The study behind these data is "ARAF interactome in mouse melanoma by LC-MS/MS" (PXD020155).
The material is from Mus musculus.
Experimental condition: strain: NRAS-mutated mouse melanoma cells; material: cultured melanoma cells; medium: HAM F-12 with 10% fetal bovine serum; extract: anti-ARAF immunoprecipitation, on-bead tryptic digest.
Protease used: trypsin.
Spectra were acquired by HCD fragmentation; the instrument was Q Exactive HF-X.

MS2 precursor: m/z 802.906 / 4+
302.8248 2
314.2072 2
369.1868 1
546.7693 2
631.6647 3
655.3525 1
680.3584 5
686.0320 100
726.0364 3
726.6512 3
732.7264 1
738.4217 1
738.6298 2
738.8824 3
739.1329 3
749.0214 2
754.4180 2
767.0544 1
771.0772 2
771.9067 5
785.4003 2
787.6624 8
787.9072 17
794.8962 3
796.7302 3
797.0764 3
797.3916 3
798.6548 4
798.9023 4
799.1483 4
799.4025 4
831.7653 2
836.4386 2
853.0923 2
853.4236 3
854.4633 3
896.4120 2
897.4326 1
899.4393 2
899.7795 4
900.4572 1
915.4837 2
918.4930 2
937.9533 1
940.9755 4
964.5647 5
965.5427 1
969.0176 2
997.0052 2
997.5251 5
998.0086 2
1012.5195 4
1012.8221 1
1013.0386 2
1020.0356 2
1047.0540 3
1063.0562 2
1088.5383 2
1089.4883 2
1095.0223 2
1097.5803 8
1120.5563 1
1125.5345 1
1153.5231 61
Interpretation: AGEVRPNGEGADPGGGRSYGGFRPLPSALPNR (0.60); alternatively anything else (0.40)
Neutral mass: 3207.595 Da
Identified fragments:
369.1868  y3-NH3
686.0320  y20 3+
738.6298  y29 4+
738.8824  y29 4+ isotope
739.1329  y29 4+ 2nd isotope
749.0214  b23 3+
754.4180  y7
767.0544  y23 3+
798.6548  prec-NH3 4+
798.9023  prec-NH3 4+ isotope
799.1483  prec-NH3 4+ 2nd isotope
799.4025  prec-NH3 4+ 3rd isotope
899.4393  y27 3+
899.7795  y27 3+ isotope
964.5647  y9
1020.0356  y20-NH3 2+
1125.5345  a12
1153.5231  b12